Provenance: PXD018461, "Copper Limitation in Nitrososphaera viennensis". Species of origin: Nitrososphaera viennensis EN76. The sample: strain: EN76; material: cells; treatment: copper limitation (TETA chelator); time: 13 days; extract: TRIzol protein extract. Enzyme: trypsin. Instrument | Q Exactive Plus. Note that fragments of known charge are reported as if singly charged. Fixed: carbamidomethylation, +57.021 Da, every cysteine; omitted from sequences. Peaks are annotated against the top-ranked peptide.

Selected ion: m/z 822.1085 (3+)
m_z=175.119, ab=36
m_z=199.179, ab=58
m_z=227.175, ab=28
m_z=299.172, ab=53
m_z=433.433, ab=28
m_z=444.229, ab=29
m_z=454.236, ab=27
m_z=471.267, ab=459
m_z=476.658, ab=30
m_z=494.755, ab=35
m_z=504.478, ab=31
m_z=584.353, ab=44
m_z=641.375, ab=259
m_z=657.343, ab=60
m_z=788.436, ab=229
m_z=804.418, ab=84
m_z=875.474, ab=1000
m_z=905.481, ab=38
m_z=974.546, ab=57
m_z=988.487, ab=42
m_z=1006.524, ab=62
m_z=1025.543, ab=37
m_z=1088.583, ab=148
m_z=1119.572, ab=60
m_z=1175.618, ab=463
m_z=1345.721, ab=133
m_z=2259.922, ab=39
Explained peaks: y1+ 175.119, b8-H2O++ 444.229, y5-NH3+ 454.236, y5+ 471.267, b9-H2O++ 494.755, y6+ 584.353, y7+ 641.375, b6+ 657.343, y8+ 788.436, b7+ 804.418, y9+ 875.474, y10+ 974.546, b9-H2O+ 988.487, b9+ 1006.524, y11+ 1088.583, y12+ 1175.618, y14+ 1345.721
Peptide: QRFPGAFTTLGLSNVSFGLPAGAR
Confidence: high, 99%
Other possibilities: none in contention
Calculated monoisotopic mass: 2463.3023 Da
Bonds covered: 13 of 23
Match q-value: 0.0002
Species: Nitrososphaera viennensis
Neutral mass: 2463.304 Da
Residues the ladder does not order: Q1-A6, G11-L12, P20-A23